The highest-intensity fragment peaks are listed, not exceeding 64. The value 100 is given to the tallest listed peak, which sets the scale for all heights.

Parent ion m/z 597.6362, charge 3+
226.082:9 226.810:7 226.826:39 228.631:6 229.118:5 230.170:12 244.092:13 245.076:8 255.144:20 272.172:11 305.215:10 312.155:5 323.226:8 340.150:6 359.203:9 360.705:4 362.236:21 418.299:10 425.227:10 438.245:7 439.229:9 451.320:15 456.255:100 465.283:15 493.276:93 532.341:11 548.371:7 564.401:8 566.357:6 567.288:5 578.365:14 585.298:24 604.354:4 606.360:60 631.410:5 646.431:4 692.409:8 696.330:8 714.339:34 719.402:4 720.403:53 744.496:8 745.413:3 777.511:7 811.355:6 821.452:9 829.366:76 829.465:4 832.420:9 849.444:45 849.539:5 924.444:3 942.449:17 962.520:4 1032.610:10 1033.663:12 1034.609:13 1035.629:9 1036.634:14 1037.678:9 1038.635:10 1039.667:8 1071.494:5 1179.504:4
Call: (tmtpro)-GMLNELDEEPSPR
Match probability: 99%
Formula: C69[13C]7H124N18[15N]2O27S | Monoisotopic mass: 1789.8841 Da | Matched intensity: 72% | Cleavages seen: 11 of 12 | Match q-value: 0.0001 | Observed mass: 1789.887 Da | Stretches of unproven order: P12-R13
Fragment ions:
y4: 456.255
b2: 493.276
y7: 829.366
b3: 606.360
b4: 720.403
b5: 849.444
y6: 714.339
y5: 585.298
b1: 362.236
y2-NH3: 255.144
y8: 942.449
a2: 465.283
a3: 578.365
int(NE): 244.092
y2: 272.172
tag ion: 305.215
y3: 359.203
b5-NH3: 832.420
int(NE-H2O): 226.082
a5: 821.452
y4-NH3: 439.229
int(DE): 245.076
y6-H2O: 696.330
a4: 692.409
y4-H2O: 438.245
y4^2: 228.631
y7-H2O: 811.355
y9: 1071.494
int(LD): 229.118
y5-H2O: 567.288
b6: 962.520
y8-H2O: 924.444

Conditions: Proteolysis was carried out with trypsin. The instrument in this experiment was Orbitrap Fusion Lumos.